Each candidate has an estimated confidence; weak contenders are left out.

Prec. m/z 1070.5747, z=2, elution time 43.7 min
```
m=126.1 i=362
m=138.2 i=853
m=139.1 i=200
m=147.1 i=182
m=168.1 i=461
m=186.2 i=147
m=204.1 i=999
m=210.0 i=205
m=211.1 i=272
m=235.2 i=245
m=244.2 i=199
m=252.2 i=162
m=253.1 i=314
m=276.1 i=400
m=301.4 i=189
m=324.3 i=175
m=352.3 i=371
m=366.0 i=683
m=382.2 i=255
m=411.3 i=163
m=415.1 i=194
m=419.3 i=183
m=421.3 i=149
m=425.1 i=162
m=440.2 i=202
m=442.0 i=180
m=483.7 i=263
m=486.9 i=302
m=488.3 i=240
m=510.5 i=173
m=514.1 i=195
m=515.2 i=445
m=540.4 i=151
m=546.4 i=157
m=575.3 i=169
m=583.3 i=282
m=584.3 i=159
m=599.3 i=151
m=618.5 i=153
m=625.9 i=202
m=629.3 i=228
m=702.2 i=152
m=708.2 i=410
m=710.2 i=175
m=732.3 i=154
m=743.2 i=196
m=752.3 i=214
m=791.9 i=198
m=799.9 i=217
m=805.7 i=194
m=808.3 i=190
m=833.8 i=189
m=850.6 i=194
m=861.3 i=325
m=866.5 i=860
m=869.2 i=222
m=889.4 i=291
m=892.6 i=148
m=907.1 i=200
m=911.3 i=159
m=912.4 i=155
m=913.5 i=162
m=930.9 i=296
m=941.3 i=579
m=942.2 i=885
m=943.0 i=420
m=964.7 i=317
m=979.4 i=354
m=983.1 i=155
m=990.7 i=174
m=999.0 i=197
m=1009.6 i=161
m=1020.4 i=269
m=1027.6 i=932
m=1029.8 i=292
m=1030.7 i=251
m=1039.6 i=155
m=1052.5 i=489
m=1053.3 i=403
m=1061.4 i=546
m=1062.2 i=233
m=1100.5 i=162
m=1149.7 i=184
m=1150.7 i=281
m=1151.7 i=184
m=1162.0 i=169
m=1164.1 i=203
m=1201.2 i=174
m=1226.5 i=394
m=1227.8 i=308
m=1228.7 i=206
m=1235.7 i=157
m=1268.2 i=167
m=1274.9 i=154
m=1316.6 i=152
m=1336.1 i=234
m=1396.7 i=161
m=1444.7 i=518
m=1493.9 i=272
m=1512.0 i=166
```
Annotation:
276.1 y2 +TR
575.3 y5 +GLE
866.5 y8 +PGH
979.4 y9 +L
1444.7 y13
583.3 b5
752.3 y7-NH3
442.0 a4
1061.4 prec-H2O++
Peptide call: GFQHLLHTLNLPGHGLETR
How sure: 90%
Close rivals: none
Elemental formula: C96H150N30O26
Calculated monoisotopic mass: 2139.1338 Da
Precursor error: +0.5 ppm
Explained intensity: 13%
Backbone bonds with an ion: 6 of 18
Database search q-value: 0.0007

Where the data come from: The sample analysed here came from Homo sapiens. CSF reduced (DTT), alkylated (IAA), trypsin digested, RapiGest removed; nano LC C18 90 min gradient, Orbitrap Fusion data-dependent acquisition (Top Speed, HCD), label-free quantification. Conditions of this sample: material: cerebrospinal fluid; time: first demyelinating attack. enzyme=trypsin. Analysis was carried out on Orbitrap Fusion. Expect fragment mass errors of up to 0.5 m/z.